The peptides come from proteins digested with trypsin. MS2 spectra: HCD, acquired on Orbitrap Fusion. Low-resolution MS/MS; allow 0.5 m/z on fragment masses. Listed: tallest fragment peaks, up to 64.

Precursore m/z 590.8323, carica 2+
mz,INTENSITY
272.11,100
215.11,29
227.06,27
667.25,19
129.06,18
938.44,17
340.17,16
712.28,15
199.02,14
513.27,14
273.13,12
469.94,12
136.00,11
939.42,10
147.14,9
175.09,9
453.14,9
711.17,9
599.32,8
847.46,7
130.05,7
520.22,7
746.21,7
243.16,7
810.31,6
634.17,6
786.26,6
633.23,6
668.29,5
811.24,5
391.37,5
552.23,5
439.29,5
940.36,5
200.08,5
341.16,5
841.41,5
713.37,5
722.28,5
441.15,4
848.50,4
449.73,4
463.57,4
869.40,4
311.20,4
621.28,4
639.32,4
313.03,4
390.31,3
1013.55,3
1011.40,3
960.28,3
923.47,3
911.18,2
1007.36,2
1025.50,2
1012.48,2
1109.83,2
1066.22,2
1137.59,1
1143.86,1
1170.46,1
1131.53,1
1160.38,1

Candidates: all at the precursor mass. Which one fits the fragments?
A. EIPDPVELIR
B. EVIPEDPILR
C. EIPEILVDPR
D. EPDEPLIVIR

Answer: C, EIPEILVDPR. Matching the b and y ions to the spectrum gives 7 for A, 2 for B, 9 for C and 2 for D.

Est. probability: 99%
Assigned peaks: 175.09 (y1) | 215.11 (a2) | 243.16 (b2) | 272.11 (y2) | 340.17 (b3) | 441.15 (a4) | 469.94 (y8^2) | 599.32 (y5) | 712.28 (y6) | 713.37 (y6 M+1) | 841.41 (y7) | 938.44 (y8) | 939.42 (y8 M+1)